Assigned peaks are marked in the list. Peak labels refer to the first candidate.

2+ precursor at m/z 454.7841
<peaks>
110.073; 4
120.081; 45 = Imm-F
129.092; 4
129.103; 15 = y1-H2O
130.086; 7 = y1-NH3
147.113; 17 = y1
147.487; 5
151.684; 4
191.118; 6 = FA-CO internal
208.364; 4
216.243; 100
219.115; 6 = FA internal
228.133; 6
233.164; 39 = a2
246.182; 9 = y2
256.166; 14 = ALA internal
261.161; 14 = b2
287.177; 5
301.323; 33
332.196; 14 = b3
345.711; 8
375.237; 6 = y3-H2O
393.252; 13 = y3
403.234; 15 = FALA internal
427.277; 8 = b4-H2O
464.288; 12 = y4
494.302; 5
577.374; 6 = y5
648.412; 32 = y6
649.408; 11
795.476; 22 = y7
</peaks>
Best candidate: IFALAFVK (99%)
Molecular formula: C47H73N9O9 | Monoisotopic mass: 907.5531 Da | Explained intensity: 62% | Backbone bonds with an ion: 7 of 7 | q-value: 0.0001 | Taxon: Mus musculus | Neutral mass: 907.554 Da | Order taken from the database: none

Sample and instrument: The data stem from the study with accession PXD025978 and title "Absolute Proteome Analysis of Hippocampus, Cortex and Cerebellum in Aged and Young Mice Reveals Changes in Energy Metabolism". Species of origin: Mus musculus. Digest: trypsin. How were the spectra acquired? On Q Exactive HF, using HCD.